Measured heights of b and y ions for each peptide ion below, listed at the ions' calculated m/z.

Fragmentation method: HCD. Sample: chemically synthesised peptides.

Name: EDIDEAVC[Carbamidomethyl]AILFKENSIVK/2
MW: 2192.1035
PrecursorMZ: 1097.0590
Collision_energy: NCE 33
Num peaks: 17
147.113 300 y1
245.077 639 b2
246.181 290 y2
358.161 310 b3
560.340 190 y5
602.230 160 b5
673.268 430 b6
689.383 280 y6
817.478 460 y7
860.969 250 y15^2+
964.546 519 y8
1077.630 849 y9
1190.714 230 y10
1261.751 430 y11
1421.782 999 y12
1520.850 380 y13
1591.888 200 y14

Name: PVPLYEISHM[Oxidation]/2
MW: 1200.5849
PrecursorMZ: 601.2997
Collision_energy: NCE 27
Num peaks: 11
166.053 30 y1
197.128 240 b2
303.112 30 y2
390.144 50 y3
407.265 10 b4
503.239 999 y8^2+
552.773 30 y9^2+
632.271 50 y5
795.334 190 y6
908.418 50 y7
1005.471 589 y8

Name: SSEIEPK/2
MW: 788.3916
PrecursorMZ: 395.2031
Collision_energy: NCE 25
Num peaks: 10
147.113 50 y1
175.071 460 b2
244.166 989 y2
304.114 100 b3
351.687 110 y6^2+
373.208 120 y3
417.198 20 b4
486.292 529 y4
615.335 999 y5
702.367 350 y6

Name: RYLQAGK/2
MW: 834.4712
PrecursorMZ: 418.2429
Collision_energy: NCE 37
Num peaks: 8
147.113 959 y1
204.134 549 y2
275.171 120 y3
320.172 200 b2
433.256 749 b3
561.314 999 b4
632.352 190 b5
689.373 150 b6

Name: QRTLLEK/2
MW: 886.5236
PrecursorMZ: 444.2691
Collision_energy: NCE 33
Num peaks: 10
147.113 739 y1
250.153 50 b4^2+
276.155 190 y2
285.167 90 b2
386.215 230 b3
389.239 70 y3
499.299 759 b4
603.371 40 y5
612.383 999 b5
741.425 729 b6

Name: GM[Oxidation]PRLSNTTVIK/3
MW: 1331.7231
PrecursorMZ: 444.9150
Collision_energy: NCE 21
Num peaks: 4
147.113 10 y1
205.064 110 b2
561.361 10 y5
564.840 999 y10^2+

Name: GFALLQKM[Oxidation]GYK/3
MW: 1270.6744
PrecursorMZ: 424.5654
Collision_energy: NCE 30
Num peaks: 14
147.113 230 y1
205.097 519 b2
276.134 170 b3
310.176 50 y2
367.198 120 y3
385.697 60 y6^2+
442.239 639 y7^2+
498.781 470 y8^2+
502.302 549 b5
514.233 220 y4
534.299 999 y9^2+
642.328 410 y5
770.387 440 y6
883.471 450 y7

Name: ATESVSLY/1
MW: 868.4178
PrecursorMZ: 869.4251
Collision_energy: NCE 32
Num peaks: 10
173.092 999 b2
182.081 175 y1
295.165 275 y2
302.135 375 b3
382.197 100 y3
389.167 874 b4
481.266 25 y4
488.235 150 b5
575.267 225 b6
688.351 50 b7

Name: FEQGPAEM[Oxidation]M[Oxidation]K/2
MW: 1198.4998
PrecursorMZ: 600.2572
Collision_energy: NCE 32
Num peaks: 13
147.113 165 y1
277.118 834 b2
294.148 299 y2
369.662 309 y6^2+
405.177 206 b3
441.184 391 y3
462.198 113 b4
570.226 402 y4
641.263 175 y5
738.316 700 y6
795.338 999 y7
906.366 340 b8
923.396 144 y8

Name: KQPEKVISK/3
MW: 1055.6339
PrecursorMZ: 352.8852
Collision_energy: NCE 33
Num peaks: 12
147.113 732 y1
234.145 999 y2
257.161 100 b2
347.229 400 y3
400.747 100 y7^2+
446.297 166 y4
455.771 100 b8^2+
483.256 67 b4
574.392 67 y5
611.351 33 b5
703.435 100 y6
710.420 33 b6

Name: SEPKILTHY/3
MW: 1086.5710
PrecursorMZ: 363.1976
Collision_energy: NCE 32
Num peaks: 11
182.081 240 y1
217.082 320 b2
278.160 60 b5^2+
319.140 999 y2
387.729 80 y6^2+
420.188 539 y3
436.255 170 y7^2+
533.272 350 y4
555.314 30 b5
646.356 480 y5
774.451 250 y6